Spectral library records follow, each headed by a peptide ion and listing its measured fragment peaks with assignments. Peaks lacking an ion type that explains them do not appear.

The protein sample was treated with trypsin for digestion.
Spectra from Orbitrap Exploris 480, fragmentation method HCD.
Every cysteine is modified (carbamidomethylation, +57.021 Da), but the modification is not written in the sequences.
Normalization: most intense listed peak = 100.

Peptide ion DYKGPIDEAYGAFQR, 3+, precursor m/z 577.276
101.071 12 Imm-Q
102.055 30 Imm-E
120.081 29 Imm-F
136.075 100 Imm-Y
155.081 5 internal GP
173.092 7 internal EA-CO
175.118 22 y(1)
186.123 11 internal KG
201.087 7 internal EA
245.074 12 internal DE
251.102 14 a(2)
303.178 4 y(2)
316.110 5 internal DEA
371.188 9 y(6)^2
450.244 20 y(3)
464.214 4 b(4)
521.281 20 y(4)
561.268 6 b(5)
674.346 13 b(6)
741.367 66 y(6)
789.373 19 b(7)
812.406 20 y(7)
918.414 18 b(8)
989.454 22 b(9)
Reliability: firm

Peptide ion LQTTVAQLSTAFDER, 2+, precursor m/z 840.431
101.071 4 Imm-Q
173.128 3 internal TV-CO
175.119 9 y(1)
201.123 4 internal TV
212.103 3 internal QT-H2O
225.123 10 b(2)-NH3
230.113 4 internal QT
242.149 42 b(2)
284.160 11 internal TTV-H2O
302.171 5 internal TTV
304.161 23 y(2)
325.187 8 b(3)-H2O
343.197 11 b(3)
419.187 5 y(3)
426.234 15 b(4)-H2O
444.246 4 b(4)
515.319 4 a(5)
525.305 9 b(5)-H2O
543.312 5 b(5)
566.254 7 y(4)
596.343 5 b(6)-H2O
614.355 4 b(6)
637.292 9 y(5)
724.398 3 b(7)-H2O
738.339 13 y(6)
825.373 48 y(7)
831.429 5 parent-H2O^2
831.916 3 parent-NH3^2
837.486 3 b(8)-H2O
938.457 37 y(8)
1066.516 41 y(9)
1120.531 3 y(10)-NH3
1137.552 100 y(10)
1236.621 27 y(11)
1337.666 22 y(12)
1438.717 44 y(13)
Reliability: firm

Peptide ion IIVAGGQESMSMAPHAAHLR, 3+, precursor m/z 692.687
101.071 9 Imm-Q
143.118 13 internal VA-CO
171.113 14 internal VA
175.119 19 y(1)
185.165 13 internal IV-CO
186.087 7 internal GQ
199.180 96 a(2)
213.159 8 internal IV
227.175 100 b(2)
284.197 7 internal IVA
288.202 7 y(2)
326.244 26 b(3)
401.223 5 y(7)^2
425.262 7 y(3)
496.300 10 y(4)
545.783 5 y(10)^2
567.334 8 y(5)
611.295 6 y(11)^2
654.820 10 y(12)^2
719.340 11 y(13)^2
801.446 55 y(7)
811.877 9 y(15)^2
831.886 6 y(16)-NH3^2
840.387 36 y(16)^2
867.393 6 y(17)-NH3^2
872.487 19 y(8)
875.908 41 y(17)^2
925.442 44 y(18)^2
1003.527 10 y(9)
1090.558 22 y(10)
1221.597 8 y(11)
1308.623 12 y(12)
Reliability: firm

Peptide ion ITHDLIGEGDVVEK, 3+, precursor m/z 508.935
102.055 63 Imm-E
110.072 14 Imm-H
129.102 31 y(1)-H2O
130.086 23 y(1)-NH3
147.112 47 y(1)
187.143 19 a(2)
215.139 18 b(2)
258.144 18 y(2)-H2O
276.155 28 y(2)
375.224 25 y(3)
401.166 13 internal EGDV
439.231 22 a(4)
467.225 66 b(4)
474.291 27 y(4)
552.314 36 a(5)
580.308 100 b(5)
646.340 80 y(6)
693.394 18 b(6)
750.414 17 b(7)
775.379 19 y(7)
814.396 14 y(8)-H2O
832.404 96 y(8)
Reliability: firm

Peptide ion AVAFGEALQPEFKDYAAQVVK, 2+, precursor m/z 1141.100
101.071 4 Imm-Q
120.081 4 Imm-F
129.102 5 y(1)-H2O
143.118 4 a(2)
147.113 7 y(1)
171.113 6 b(2)
228.134 5 internal QV
242.150 16 b(3)
246.181 15 y(2)
258.109 5 internal GEA
334.138 4 internal FGE
345.253 9 y(3)
361.221 5 a(4)
389.217 5 b(4)
405.178 6 internal AFGE
446.241 4 b(5)
473.309 5 y(4)
544.348 5 y(5)
575.279 15 b(6)
615.379 5 y(6)
618.324 7 a(7)
628.309 4 b(7)-H2O
646.321 39 b(7)
731.408 7 a(8)
759.402 27 b(8)
778.447 12 y(7)
887.459 25 b(9)
893.468 5 y(8)
1020.519 4 y(18)^2
1021.029 6 y(18)^2 isotope
1021.555 7 y(9)
1168.635 5 y(10)
1260.637 4 b(12)
1394.734 100 y(12)
1505.770 18 y(13)-NH3
1522.785 19 y(13)
1635.870 12 y(14)
1706.908 9 y(15)
1892.954 6 y(17)
Reliability: firm